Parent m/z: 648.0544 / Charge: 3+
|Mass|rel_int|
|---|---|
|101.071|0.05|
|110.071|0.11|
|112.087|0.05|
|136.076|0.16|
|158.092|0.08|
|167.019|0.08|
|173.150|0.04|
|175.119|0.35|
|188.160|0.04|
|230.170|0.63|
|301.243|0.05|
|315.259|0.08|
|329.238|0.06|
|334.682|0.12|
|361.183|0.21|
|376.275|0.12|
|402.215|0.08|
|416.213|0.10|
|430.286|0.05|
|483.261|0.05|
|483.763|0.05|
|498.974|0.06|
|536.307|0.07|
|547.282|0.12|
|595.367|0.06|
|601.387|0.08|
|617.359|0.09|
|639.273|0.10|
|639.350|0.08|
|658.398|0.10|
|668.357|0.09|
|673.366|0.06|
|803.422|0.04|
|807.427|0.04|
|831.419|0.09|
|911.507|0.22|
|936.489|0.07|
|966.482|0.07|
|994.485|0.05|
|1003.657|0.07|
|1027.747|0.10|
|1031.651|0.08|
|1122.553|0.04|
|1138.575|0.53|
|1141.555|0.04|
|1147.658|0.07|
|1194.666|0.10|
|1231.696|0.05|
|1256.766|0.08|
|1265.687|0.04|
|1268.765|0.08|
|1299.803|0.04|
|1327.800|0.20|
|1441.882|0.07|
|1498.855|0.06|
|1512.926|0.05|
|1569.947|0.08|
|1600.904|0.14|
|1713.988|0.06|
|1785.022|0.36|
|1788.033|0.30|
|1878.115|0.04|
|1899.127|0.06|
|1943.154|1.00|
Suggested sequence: [TMT6plex]-ITTEK[TMT6plex]PAGAIAGAQR
Estimated confidence: 0.90
Modifications: a TMT 6/10/11-plex tag on the N-terminus and a TMT 6/10/11-plex tag on K5 | Share of listed intensity explained: 26% | Bonds covered: 6 of 14 | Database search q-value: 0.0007 | Source protein: Inhibitor of nuclear factor kappa-B kinase subunit epsilon (IKBKE, Q14164) | Location: 237-251 | Organism: Homo sapiens | Precursor neutral mass: 1941.141 Da
Explained peaks:
mz,ion
101.071,immonium Q
112.087,immonium R-NH3
158.092,y1-NH3
175.119,y1
230.170,tag ion
315.259,a1
911.507,y10
1003.657,a5
1031.651,b5
1256.766,b8
1268.765,y11
1299.803,a9
1327.800,b9
1498.855,y13

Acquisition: Sample from Homo sapiens. Proteins were proteolysed with trypsin. The mass spectrometer used for acquisition was Q Exactive HF-X. Where isotope peaks gave a fragment's charge, it was converted to its singly charged m/z.